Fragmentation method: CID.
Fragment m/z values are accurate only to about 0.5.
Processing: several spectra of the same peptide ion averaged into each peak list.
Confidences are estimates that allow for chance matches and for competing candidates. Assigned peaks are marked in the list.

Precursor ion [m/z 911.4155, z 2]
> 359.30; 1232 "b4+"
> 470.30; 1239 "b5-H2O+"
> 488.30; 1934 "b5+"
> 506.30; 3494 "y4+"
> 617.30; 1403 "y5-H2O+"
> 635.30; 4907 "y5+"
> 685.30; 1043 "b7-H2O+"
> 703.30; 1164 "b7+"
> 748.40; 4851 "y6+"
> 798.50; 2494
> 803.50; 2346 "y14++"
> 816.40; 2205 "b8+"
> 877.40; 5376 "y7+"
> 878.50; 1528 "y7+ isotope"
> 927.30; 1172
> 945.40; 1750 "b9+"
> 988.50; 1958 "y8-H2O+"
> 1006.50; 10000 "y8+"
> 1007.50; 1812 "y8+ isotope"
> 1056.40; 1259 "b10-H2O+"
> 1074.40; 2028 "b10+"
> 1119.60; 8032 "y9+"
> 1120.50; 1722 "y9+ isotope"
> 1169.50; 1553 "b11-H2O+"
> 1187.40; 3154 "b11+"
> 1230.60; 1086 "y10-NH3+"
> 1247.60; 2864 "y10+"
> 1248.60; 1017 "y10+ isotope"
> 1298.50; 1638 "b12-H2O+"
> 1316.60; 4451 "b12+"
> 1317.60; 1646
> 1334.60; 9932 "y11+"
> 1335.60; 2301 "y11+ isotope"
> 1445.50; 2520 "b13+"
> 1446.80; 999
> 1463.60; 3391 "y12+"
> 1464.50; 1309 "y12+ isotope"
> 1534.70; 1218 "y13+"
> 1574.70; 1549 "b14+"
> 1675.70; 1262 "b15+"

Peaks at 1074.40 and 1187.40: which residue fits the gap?
Taking the difference yields 113.00, in agreement with leucine or isoleucine (L/I), residue mass 113.08.

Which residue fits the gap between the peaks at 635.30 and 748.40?
A residue mass of 113.08, that of leucine or isoleucine (L/I), matches the observed gap of 113.10.

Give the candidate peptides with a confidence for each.
* SEAAESQLEELEEETK: 0.99

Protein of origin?
Tropomyosin (cdc8, Q02088), residues 50 to 65.

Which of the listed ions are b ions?
b4, b5, b7, b8, b9, b10, b11, b12, b13, b14 and b15.

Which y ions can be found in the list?
y4, y5, y6, y7, y8, y9, y10, y11, y12, y13 and y14.

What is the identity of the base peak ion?
m/z 1006.50: y8+, the last 8 residues (EELEEETK), charge 1+.